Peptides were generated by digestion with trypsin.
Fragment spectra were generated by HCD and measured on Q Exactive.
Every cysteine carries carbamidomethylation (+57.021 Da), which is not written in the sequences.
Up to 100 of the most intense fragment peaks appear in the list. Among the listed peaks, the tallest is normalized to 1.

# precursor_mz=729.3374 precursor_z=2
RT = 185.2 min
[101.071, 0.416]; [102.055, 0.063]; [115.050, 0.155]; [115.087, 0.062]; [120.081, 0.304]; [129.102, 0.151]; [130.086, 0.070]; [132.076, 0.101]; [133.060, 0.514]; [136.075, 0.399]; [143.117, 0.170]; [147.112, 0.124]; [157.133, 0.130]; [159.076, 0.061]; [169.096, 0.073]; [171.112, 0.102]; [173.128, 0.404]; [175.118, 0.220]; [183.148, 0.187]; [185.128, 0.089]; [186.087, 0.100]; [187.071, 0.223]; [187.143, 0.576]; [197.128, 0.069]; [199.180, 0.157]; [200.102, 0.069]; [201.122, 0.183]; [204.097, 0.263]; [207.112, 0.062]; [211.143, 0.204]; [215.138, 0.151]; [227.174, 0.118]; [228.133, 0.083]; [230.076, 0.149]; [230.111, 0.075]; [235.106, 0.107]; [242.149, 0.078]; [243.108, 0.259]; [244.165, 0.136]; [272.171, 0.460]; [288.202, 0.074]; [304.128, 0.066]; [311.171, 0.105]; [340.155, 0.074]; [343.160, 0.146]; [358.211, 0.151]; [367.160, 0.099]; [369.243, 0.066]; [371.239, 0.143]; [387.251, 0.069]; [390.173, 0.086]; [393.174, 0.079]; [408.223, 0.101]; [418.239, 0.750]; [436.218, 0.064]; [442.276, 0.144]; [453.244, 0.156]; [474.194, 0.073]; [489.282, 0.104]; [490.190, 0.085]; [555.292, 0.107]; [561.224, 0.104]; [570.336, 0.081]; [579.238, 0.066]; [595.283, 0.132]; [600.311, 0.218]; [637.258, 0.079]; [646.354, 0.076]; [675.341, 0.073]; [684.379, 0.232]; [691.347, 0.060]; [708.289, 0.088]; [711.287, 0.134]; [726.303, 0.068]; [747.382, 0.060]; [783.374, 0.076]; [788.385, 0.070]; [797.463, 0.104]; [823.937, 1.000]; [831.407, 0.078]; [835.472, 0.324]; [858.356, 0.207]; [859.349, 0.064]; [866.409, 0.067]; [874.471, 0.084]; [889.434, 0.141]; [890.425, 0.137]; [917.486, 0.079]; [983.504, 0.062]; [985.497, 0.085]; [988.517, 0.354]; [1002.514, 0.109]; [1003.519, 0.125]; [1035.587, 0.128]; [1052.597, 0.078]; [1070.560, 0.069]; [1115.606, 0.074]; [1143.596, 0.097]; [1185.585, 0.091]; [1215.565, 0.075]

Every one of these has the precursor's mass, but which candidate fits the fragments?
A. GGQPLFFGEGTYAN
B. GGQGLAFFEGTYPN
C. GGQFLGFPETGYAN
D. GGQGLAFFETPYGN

It's A: GGQPLFFGEGTYAN. Matched fragment ions of the b and y series: 11 for A, 6 for B, 7 for C and 4 for D.

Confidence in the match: almost certain
Interpreted peaks:
mz,ion
101.071,immonium Q
102.055,immonium E
115.050,b2
120.081,immonium F
133.060,y1
136.075,immonium Y
186.087,y2-H2O
187.071,y2-NH3
204.097,y2
243.108,b3
358.211,internal PLF
367.160,y3
393.174,internal GTYA
436.218,b5-NH3
453.244,b5
600.311,b6
691.347,internal PLFFGE
711.287,y7
747.382,b7
858.356,y8
1215.565,y11